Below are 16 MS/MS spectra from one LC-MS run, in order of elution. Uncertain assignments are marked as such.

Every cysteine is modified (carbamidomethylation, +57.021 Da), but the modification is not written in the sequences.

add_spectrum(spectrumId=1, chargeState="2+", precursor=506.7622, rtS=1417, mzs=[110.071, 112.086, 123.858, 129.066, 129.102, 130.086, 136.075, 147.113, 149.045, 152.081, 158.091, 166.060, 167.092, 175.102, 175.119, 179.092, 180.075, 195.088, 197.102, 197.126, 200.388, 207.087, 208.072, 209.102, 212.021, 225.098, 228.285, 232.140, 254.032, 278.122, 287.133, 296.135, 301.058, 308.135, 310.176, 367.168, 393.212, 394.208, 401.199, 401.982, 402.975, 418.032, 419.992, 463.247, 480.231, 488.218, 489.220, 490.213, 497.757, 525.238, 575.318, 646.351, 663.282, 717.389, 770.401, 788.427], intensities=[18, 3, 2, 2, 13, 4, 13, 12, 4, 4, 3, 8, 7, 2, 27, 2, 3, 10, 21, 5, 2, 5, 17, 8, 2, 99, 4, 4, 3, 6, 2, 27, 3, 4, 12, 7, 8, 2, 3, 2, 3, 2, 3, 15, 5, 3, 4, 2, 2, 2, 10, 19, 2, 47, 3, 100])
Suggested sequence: SHAAASLAER
Conf.: 99%
Explained peaks: 110.071 [H immonium], 112.086 [R-NH3 immonium], 158.091 [y1-NH3], 175.119 [y1], 197.102 [a2], 207.087 [b2-H2O], 209.102 [internal HA], 225.098 [b2], 278.122 [b3-H2O], 287.133 [y2-NH3], 296.135 [b3], 367.168 [b4], 463.247 [y9++], 497.757 [parent-H2O++], 525.238 [b6], 575.318 [y5], 646.351 [y6], 717.389 [y7], 788.427 [y8]

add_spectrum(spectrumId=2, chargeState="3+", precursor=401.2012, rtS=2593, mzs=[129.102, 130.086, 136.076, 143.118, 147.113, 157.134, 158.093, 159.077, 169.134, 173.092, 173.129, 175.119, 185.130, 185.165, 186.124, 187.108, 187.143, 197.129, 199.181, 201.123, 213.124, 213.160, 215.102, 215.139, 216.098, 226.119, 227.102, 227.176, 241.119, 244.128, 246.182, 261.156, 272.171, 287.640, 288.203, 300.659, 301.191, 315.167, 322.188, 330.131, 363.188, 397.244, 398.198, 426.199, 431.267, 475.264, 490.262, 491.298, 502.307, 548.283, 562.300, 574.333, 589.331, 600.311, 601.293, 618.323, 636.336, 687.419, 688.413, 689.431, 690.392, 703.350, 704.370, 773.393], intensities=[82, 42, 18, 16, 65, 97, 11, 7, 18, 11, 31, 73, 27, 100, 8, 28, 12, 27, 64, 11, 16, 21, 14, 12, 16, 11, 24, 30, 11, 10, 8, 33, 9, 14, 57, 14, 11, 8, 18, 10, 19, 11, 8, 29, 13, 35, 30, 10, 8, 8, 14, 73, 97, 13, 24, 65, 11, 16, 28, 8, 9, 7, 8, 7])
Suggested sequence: VAEEHFDNLK
Conf.: 90%
Explained peaks: 129.102 [y1-H2O], 130.086 [y1-NH3], 143.118 [a2], 147.113 [y1], 601.293 [parent++], 618.323 [y5-H2O], 636.336 [y5], 773.393 [y6]

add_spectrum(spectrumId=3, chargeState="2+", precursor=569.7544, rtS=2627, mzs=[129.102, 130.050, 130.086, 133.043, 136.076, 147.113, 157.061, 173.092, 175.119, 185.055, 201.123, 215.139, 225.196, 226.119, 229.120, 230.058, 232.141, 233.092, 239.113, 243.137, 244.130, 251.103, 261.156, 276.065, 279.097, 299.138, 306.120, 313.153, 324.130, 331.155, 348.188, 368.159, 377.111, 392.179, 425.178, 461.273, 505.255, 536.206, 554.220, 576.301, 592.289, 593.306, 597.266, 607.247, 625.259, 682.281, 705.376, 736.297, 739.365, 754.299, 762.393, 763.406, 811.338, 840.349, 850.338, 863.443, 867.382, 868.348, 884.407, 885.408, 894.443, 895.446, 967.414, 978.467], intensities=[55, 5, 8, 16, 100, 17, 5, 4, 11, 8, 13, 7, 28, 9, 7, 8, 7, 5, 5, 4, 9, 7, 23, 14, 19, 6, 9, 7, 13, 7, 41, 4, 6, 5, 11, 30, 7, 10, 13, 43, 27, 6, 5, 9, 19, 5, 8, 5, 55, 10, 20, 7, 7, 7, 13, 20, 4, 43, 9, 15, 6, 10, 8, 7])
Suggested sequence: CDTGLSACVR
Conf.: 90%
Explained peaks: 133.043 [a1], 175.119 [y1], 276.065 [b2], 377.111 [b3], 505.255 [y4], 592.289 [y5], 705.376 [y6], 762.393 [y7], 863.443 [y8], 978.467 [y9]
Likely co-fragmented peptide: GEHTEAEGGVYDISNK, 3+, precursor 569.26. Ions: 147.113 [y1], 261.156 [y2], 324.130 [b3], 348.188 [y3], 425.178 [b4], 461.273 [y4], 554.220 [b5], 576.301 [y5], 625.259 [b6], 739.365 [y6], 754.299 [b7], 868.348 [b9], 967.414 [b10]

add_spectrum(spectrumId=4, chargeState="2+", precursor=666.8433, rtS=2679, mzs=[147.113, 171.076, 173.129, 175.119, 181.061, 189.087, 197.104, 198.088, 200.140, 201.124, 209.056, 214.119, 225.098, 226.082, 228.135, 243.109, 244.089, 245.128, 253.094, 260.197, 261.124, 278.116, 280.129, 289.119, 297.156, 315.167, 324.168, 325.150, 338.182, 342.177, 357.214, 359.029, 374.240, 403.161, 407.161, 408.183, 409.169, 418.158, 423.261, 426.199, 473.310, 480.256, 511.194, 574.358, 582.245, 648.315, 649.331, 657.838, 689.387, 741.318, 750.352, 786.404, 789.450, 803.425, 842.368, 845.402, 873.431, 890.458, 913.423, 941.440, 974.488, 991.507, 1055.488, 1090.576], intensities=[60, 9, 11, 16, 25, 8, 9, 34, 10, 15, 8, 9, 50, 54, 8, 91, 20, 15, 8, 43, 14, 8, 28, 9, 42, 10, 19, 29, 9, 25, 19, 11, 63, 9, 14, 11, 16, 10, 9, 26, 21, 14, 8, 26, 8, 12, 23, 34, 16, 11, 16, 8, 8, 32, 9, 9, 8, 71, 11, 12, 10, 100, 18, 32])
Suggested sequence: QNVTSNDTVNLK
Conf.: 99%
Explained peaks: 147.113 [y1], 171.076 [internal TS-H2O], 173.129 [internal VT-CO], 189.087 [internal TS], 200.140 [internal NL-CO], 201.124 [internal VT], 214.119 [internal NV], 225.098 [b2-H2O], 226.082 [b2-NH3], 228.135 [internal NL], 243.109 [b2], 260.197 [y2], 297.156 [internal NVT-H2O], 315.167 [internal NVT], 324.168 [b3-H2O], 325.150 [b3-NH3], 342.177 [b3], 357.214 [y3-NH3], 374.240 [y3], 418.158 [internal TSND], 426.199 [b4-NH3], 473.310 [y4], 574.358 [y5], 657.838 [parent-H2O++], 689.387 [y6], 741.318 [b7-H2O], 786.404 [y7-NH3], 803.425 [y7], 842.368 [b8-H2O], 873.431 [y8-NH3], 890.458 [y8], 941.440 [b9-H2O], 974.488 [y9-NH3], 991.507 [y9], 1090.576 [y10]

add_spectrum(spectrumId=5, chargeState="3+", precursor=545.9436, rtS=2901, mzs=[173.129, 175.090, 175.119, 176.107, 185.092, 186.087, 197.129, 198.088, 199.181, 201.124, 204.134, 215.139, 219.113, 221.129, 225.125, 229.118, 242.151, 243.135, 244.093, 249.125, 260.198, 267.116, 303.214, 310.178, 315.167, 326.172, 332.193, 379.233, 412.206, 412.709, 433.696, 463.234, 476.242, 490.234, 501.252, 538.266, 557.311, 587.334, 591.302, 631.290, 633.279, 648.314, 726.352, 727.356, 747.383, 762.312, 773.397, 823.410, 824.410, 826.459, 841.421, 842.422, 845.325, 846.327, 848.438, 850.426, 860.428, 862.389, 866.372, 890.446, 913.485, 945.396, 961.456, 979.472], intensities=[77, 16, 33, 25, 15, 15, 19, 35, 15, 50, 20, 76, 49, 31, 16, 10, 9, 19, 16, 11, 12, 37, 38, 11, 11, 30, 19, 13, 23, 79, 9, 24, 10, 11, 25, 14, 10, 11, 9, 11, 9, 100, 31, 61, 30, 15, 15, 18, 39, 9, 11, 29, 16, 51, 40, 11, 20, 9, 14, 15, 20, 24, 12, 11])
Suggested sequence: YMEVTVSTHAVDKR
Conf.: 90%
Explained peaks: 175.119 [y1], 267.116 [a2], 303.214 [y2], 557.311 [y10++], 826.459 [y7], 913.485 [y8]

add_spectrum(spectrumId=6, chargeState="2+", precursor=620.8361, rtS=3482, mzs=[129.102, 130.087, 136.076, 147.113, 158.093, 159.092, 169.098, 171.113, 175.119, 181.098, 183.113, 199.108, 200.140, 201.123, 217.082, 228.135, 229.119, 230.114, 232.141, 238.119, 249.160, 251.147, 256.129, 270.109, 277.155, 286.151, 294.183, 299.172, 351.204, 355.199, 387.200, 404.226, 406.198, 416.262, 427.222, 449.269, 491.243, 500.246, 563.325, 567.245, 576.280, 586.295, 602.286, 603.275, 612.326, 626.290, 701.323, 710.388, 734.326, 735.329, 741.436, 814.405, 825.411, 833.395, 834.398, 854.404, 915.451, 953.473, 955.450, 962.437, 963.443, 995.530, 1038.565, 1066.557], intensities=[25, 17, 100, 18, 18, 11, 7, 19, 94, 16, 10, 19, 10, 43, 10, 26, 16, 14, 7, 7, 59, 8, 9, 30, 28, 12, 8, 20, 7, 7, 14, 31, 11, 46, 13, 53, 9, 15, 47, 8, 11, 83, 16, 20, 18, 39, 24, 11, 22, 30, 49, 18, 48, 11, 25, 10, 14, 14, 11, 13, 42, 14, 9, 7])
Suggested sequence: DLDRPIDQIR
Conf.: 99%
Explained peaks: 158.093 [y1-NH3], 175.119 [y1], 201.123 [a2], 229.119 [b2], 416.262 [y3], 449.269 [y7++], 500.246 [b4], 563.325 [y9++], 612.326 [parent-NH3++], 710.388 [b6], 741.436 [y6], 825.411 [b7], 953.473 [b8], 995.530 [y8-NH3], 1038.565 [a9], 1066.557 [b9]

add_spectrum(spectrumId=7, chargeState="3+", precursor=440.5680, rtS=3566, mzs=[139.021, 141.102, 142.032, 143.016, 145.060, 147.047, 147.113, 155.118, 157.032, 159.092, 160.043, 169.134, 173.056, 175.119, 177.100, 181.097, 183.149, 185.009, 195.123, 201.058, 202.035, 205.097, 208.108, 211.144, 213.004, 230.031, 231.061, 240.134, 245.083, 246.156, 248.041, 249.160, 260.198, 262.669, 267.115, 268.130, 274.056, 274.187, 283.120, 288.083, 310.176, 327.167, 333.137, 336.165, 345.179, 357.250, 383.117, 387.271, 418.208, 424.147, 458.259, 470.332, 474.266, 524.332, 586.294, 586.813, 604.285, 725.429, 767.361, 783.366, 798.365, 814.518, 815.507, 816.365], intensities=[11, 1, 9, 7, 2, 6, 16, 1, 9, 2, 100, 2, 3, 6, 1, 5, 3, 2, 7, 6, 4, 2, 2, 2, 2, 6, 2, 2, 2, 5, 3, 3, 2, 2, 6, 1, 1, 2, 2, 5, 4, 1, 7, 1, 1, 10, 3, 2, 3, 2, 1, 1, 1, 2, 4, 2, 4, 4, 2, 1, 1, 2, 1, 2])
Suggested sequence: FGDDASEKIPLK
Conf.: 90%
Explained peaks: 147.113 [y1], 177.100 [a2], 205.097 [b2], 260.198 [y2], 357.250 [y3], 470.332 [y4], 586.813 [y11++]

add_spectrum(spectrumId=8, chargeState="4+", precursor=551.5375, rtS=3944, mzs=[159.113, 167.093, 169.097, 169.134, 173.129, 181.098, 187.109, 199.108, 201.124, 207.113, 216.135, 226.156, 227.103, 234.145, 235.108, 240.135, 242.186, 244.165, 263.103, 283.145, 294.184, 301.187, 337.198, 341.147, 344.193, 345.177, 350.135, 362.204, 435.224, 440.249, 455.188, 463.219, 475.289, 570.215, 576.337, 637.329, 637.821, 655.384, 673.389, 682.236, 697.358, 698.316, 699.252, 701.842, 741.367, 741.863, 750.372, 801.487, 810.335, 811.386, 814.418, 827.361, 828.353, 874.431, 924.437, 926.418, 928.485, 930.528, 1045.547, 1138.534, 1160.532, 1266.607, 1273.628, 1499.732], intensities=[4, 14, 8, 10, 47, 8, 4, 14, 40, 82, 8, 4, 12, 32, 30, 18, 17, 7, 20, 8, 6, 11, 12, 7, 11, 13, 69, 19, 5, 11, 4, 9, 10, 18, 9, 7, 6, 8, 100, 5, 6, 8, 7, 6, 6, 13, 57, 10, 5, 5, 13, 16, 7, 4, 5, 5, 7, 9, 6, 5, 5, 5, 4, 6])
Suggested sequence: ISFDLKPENNDEKPTIQSK
Conf.: 99%
Explained peaks: 173.129 [a2], 181.098 [internal PT-H2O], 199.108 [internal PT], 201.124 [b2], 207.113 [internal SF-CO], 216.135 [y2-H2O], 226.156 [internal KP], 227.103 [internal PE], 234.145 [y2], 235.108 [internal SF], 242.186 [internal LK], 263.103 [internal FD], 337.198 [y6++], 341.147 [internal PEN], 344.193 [y3-H2O], 345.177 [y3-NH3], 350.135 [internal SFD], 362.204 [y3], 435.224 [a4], 440.249 [internal PTIQ], 455.188 [internal PENN], 463.219 [b4], 475.289 [y4], 570.215 [internal PENND], 576.337 [y5], 637.329 [y11++], 655.384 [y6-H2O], 673.389 [y6], 697.358 [y18+++], 741.367 [y13-H2O++], 741.863 [y13-NH3++], 750.372 [y13++], 801.487 [y7], 928.485 [y16++], 930.528 [y8], 1045.547 [y9], 1499.732 [y13]

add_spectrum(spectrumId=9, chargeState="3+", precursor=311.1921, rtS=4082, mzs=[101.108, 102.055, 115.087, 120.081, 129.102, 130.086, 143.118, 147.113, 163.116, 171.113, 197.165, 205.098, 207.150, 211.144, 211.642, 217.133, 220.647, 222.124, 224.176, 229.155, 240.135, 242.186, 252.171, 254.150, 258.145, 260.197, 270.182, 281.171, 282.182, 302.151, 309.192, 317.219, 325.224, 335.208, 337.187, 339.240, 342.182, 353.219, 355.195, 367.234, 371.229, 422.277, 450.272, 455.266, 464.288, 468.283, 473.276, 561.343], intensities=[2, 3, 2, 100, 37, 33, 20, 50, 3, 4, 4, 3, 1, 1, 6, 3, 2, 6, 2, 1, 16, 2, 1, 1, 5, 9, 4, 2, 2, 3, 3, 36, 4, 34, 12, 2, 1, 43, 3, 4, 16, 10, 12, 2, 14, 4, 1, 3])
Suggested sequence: EKLPFGLK
Conf.: 99%
Explained peaks: 101.108 [K immonium], 102.055 [a1], 120.081 [F immonium], 129.102 [y1-H2O], 130.086 [y1-NH3], 143.118 [internal GL-CO], 147.113 [y1], 171.113 [internal GL], 205.098 [internal FG], 211.144 [internal LP], 240.135 [b2-H2O], 242.186 [y2-H2O], 258.145 [b2], 260.197 [y2], 281.171 [y5++], 302.151 [internal PFG], 317.219 [y3], 339.240 [internal KLP], 353.219 [b3-H2O], 371.229 [b3], 450.272 [b4-H2O], 464.288 [y4], 468.283 [b4], 561.343 [y5]

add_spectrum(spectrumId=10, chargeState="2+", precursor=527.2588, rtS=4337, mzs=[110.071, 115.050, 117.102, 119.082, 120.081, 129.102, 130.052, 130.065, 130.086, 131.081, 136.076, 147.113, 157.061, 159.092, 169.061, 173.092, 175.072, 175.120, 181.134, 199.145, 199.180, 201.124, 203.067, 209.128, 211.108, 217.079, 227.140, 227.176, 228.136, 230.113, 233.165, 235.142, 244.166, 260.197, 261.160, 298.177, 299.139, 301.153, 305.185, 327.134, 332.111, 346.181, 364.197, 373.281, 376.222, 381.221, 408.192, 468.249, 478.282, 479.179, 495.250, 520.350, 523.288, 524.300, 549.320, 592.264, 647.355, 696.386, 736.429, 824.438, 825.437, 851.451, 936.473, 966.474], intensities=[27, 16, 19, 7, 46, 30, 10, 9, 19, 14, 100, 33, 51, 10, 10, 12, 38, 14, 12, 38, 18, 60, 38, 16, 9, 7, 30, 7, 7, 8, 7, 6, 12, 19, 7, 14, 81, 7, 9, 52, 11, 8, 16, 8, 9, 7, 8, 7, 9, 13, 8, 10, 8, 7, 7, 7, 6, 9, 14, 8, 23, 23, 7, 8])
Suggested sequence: SDDSEFLLK
Conf.: 99%
Explained peaks: 120.081 [F immonium], 129.102 [y1-H2O], 130.086 [y1-NH3], 147.113 [y1], 175.072 [a2], 203.067 [b2], 260.197 [y2], 332.111 [internal DSE], 373.281 [y3], 479.179 [internal DSEF], 520.350 [y4], 736.429 [y6], 851.451 [y7], 966.474 [y8]
Likely co-fragmented peptide: VQGMLFAGTK, 2+, precursor 526.28. Ions: 228.136 [b2], 305.185 [y3], 376.222 [y4], 523.288 [y5], 824.438 [y8]

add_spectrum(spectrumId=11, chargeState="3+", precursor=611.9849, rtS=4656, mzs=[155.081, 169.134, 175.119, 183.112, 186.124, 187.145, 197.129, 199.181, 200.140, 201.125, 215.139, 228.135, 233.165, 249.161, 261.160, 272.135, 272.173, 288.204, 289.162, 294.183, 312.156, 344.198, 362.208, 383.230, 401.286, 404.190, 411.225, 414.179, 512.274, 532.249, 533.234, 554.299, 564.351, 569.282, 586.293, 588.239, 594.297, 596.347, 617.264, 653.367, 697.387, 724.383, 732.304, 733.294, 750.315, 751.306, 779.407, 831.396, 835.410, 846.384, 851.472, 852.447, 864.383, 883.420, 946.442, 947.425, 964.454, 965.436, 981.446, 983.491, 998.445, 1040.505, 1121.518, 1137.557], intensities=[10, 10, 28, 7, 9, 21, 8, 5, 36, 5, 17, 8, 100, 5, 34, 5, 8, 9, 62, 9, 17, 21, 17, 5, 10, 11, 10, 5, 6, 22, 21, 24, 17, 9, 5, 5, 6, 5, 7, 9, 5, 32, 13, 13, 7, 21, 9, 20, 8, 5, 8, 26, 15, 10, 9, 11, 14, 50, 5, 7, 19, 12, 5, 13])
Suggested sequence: GKPVDVTPGMQCYIIR
Conf.: 99%
Explained peaks: 175.119 [y1], 183.112 [b4-NH3++], 186.124 [b2], 288.204 [y2], 312.156 [internal PVD], 401.286 [y3], 411.225 [internal PVDV], 414.179 [internal PGMQ], 512.274 [internal PVDVT], 564.351 [y4], 569.282 [y9++], 596.347 [b6], 697.387 [b7], 724.383 [y5], 835.410 [y6-NH3], 851.472 [b9], 852.447 [y6], 983.491 [y7], 1040.505 [y8], 1137.557 [y9]

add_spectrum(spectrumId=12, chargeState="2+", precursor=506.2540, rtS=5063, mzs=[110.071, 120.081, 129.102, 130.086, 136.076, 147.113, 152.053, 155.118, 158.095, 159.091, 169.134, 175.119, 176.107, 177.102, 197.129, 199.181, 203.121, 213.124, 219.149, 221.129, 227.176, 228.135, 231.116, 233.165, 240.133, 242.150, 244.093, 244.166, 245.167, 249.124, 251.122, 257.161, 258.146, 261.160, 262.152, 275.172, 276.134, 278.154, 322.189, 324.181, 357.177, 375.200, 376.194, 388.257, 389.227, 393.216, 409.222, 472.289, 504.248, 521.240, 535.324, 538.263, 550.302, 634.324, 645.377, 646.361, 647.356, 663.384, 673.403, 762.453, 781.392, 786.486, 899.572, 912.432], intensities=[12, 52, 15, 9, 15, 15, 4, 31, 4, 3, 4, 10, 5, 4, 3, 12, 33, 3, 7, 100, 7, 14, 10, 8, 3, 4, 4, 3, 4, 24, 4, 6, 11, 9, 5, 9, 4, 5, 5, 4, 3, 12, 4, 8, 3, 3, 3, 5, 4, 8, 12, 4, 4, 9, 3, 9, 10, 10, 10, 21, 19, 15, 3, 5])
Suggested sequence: VMFLDQMK
Conf.: 99%
Explained peaks: 120.081 [F immonium], 129.102 [y1-H2O], 130.086 [y1-NH3], 147.113 [y1], 203.121 [a2], 231.116 [b2], 278.154 [y2], 357.177 [internal LDQ], 504.248 [internal FLDQ], 521.240 [y4], 634.324 [y5], 781.392 [y6], 912.432 [y7]
Likely co-fragmented peptide: TFVQFLQK, 2+, precursor 505.79. Ions: 249.124 [b2], 275.172 [y2], 388.257 [y3], 535.324 [y4], 663.384 [y5], 762.453 [y6]

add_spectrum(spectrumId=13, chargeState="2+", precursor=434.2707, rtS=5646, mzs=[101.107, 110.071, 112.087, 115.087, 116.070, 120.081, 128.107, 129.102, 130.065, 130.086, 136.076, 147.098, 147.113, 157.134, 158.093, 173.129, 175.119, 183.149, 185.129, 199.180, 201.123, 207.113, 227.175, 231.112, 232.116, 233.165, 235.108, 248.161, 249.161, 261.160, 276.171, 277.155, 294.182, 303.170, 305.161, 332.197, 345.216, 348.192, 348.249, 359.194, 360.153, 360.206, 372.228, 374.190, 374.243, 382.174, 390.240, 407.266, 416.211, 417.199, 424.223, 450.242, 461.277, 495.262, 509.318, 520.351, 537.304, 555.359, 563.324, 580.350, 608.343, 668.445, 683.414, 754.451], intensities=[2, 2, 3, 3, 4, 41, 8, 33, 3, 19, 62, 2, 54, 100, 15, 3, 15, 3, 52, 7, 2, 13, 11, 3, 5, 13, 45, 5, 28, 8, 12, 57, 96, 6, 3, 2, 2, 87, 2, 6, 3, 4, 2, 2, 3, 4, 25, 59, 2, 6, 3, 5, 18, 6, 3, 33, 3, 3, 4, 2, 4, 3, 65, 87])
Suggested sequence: IAYLLFK
Conf.: 99%
Explained peaks: 101.107 [K immonium], 120.081 [F immonium], 129.102 [y1-H2O], 130.086 [y1-NH3], 136.076 [Y immonium], 147.113 [y1], 157.134 [a2], 185.129 [b2], 199.180 [internal LL-CO], 207.113 [internal AY-CO], 227.175 [internal LL], 233.165 [internal LF-CO], 235.108 [internal AY], 261.160 [internal LF], 276.171 [y2-H2O], 277.155 [y2-NH3], 294.182 [y2], 348.192 [b3], 374.243 [internal LLF], 390.240 [y3-NH3], 407.266 [y3], 461.277 [b4], 520.351 [y4], 537.304 [internal YLLF], 683.414 [y5], 754.451 [y6]

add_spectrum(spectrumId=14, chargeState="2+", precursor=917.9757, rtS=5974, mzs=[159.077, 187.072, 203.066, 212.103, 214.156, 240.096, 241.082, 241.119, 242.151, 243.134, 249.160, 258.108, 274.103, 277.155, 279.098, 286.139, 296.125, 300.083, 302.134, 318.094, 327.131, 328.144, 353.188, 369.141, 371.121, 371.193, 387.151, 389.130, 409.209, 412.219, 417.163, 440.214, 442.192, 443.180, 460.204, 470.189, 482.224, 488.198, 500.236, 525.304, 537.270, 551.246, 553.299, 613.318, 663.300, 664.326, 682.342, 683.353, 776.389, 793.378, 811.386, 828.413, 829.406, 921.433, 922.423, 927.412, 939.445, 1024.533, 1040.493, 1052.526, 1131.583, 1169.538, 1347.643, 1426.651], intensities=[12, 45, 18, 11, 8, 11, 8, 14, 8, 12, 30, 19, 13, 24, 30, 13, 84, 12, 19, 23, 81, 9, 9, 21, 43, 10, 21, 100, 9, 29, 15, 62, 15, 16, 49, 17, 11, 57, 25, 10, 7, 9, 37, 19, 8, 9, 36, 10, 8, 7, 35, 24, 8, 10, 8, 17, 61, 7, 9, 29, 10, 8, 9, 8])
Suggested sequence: YADQLIAEGVVTAEEVK
Conf.: 60%
Alternative assignments: EQILETKASASSSNRGR via the M+1 peak, probability 15%
The evidence is split between these peptides.
Explained peaks for the leading candidate: 1131.583 [y11]

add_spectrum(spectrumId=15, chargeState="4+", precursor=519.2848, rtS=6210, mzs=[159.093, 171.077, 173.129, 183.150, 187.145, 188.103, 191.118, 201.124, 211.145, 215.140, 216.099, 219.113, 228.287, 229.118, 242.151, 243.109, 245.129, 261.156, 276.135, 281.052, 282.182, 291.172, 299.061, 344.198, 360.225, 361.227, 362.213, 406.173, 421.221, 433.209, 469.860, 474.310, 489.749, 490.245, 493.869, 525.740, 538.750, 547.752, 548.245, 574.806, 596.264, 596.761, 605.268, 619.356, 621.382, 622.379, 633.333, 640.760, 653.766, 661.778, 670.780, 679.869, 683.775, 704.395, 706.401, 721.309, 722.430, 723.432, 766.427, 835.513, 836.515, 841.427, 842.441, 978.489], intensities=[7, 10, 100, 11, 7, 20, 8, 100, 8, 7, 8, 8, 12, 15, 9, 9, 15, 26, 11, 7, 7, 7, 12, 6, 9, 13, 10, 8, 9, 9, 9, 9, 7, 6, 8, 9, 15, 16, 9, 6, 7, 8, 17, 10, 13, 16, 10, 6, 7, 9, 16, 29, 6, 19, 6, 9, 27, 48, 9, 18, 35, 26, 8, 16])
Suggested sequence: DLFAGLVPLAVHHAAAASSAR
Conf.: 90%
Explained peaks: 201.124 [a2], 229.118 [b2], 242.151 [internal AGL], 276.135 [internal FAG], 282.182 [internal PLA], 421.221 [y9++], 489.749 [y10++], 574.806 [y12++], 633.333 [y7], 679.869 [y14++], 841.427 [y9], 978.489 [y10]

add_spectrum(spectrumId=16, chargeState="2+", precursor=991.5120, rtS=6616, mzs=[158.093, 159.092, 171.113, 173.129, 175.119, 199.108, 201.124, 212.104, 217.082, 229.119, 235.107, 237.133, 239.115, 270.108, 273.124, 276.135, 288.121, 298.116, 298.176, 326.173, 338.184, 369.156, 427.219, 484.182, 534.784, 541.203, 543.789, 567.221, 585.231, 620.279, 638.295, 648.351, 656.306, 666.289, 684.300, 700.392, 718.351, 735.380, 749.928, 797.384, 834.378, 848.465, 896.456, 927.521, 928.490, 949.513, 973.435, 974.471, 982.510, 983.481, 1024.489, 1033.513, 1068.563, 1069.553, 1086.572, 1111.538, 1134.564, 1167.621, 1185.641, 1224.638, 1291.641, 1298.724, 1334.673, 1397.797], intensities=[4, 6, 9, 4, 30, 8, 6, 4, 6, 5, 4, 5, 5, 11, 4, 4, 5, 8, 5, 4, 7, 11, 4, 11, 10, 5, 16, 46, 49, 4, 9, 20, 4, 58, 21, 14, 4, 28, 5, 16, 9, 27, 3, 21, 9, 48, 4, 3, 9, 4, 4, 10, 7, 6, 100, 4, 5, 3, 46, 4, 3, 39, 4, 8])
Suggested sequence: [Gln->pyro-Glu]-QWADTVLVHTLSPNVYR
Conf.: 99%
Explained peaks: 158.093 [y1-NH3], 159.092 [W immonium], 173.129 [internal TV-CO], 175.119 [y1], 201.124 [internal TV], 212.104 [internal PN], 217.082 [internal DT], 237.133 [internal VH], 239.115 [internal HT], 270.108 [internal ADT-H2O], 288.121 [internal ADT], 298.116 [b2], 298.176 [internal LSP], 338.184 [y2], 369.156 [b3], 484.182 [b4], 534.784 [y9-H2O++], 543.789 [y9++], 567.221 [b5-H2O], 585.231 [b5], 648.351 [y5], 656.306 [a6], 666.289 [b6-H2O], 684.300 [b6], 718.351 [y6-NH3], 735.380 [y6], 749.928 [y13++], 797.384 [b7], 848.465 [y7], 896.456 [b8], 949.513 [y8], 982.510 [parent-H2O++], 1033.513 [b9], 1068.563 [y9-H2O], 1069.553 [y9-NH3], 1086.572 [y9], 1134.564 [b10], 1167.621 [y10-H2O], 1185.641 [y10], 1298.724 [y11], 1334.673 [b12], 1397.797 [y12]

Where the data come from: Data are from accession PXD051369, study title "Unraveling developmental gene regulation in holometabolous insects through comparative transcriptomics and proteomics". Species sampled: Bombyx mori. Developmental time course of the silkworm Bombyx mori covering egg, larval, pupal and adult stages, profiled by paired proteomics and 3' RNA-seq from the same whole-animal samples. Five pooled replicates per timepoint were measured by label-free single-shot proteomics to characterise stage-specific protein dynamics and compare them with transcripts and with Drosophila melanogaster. Experimental condition: material: whole animal; time: egg, freshly laid (white); stage: egg. Protein cleavage by trypsin. These are HCD spectra acquired on Orbitrap Exploris 480.